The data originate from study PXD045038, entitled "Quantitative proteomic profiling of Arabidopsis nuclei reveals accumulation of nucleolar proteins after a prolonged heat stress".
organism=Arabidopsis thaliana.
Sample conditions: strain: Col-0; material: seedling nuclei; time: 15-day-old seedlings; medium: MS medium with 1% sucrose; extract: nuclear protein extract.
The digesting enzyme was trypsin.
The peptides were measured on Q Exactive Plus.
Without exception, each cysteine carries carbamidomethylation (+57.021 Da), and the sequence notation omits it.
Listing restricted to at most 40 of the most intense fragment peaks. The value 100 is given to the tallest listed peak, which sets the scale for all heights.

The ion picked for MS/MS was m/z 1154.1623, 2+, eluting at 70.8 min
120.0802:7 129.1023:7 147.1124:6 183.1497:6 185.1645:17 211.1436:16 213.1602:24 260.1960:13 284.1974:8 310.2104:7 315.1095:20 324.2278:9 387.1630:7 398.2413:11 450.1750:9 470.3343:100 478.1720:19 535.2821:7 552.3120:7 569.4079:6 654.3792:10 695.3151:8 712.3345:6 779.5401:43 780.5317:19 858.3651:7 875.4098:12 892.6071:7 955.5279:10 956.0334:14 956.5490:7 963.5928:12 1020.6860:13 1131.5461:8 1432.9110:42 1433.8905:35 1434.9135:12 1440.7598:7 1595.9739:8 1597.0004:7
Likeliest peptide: LVANPGCYPTTIQLPLVPLLK (prob. 99%)
Mods: only the fixed ones | Monoisotopic mass: 2306.3072 Da | Precursor error: +1.2 ppm | Matched intensity: 77% | Backbone bonds with an ion: 13 of 20 | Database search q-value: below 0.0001 | Order not fixed by the main ion series: L1-V2, P5-G6, P9-I12, P15-L16, P18-L19
Peak assignments: 147.11 is y1, 260.20 is y2, 470.33 is y4, 569.41 is y5, 779.54 is y7, 892.61 is y8, 1020.69 is y9, 1432.91 is y13, 1595.97 is y14, 955.53 is y17 2+, 213.16 is b2, 284.20 is b3, 398.24 is b4, 552.31 is b6, 712.33 is b7, 875.41 is b8, 129.10 is y1-H2O, 535.28 is b6-NH3, 695.32 is b7-NH3, 185.16 is a2, 183.15 is int(LP-CO), 211.14 is int(LP), 310.21 is int(PLV), 315.11 is int(PGC), 324.23 is int(LPL), 478.17 is int(PGCY), 654.38 is int(PTTIQL), 956.03 is y17 2+ M+1